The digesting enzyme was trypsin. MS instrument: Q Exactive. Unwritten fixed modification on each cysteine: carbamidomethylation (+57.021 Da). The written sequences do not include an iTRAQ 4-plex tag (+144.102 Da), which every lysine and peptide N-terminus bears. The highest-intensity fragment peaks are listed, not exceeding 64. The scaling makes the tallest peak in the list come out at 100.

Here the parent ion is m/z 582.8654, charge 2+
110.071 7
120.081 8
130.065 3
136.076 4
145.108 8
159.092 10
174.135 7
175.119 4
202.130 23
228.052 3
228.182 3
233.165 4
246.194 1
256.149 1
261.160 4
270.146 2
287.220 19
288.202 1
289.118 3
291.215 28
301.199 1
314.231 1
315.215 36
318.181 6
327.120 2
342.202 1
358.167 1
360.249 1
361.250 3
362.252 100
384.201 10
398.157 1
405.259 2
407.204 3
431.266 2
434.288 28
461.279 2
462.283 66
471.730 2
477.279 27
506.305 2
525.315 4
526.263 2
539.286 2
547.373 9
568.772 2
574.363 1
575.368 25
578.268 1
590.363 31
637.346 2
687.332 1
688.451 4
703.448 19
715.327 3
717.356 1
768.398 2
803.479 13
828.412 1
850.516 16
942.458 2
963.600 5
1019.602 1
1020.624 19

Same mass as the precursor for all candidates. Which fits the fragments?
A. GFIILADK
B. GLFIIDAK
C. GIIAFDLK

Option B: GLFIIDAK. How many b and y ions match? 9 for A, 13 for B and 5 for C.

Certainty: very high, 99%
Annotated peaks: 120.081 [imm. F], 145.108 [tag ion], 174.135 [a1], 202.130 [b1], 233.165 [int LF-CO], 261.160 [int LF], 287.220 [a2], 291.215 [y1], 315.215 [b2], 342.202 [int IID], 362.252 [y2], 434.288 [a3], 462.283 [b3], 477.279 [y3], 547.373 [a4], 575.368 [b4], 590.363 [y4], 688.451 [b5], 703.448 [y5], 803.479 [b6], 850.516 [y6], 963.600 [y7]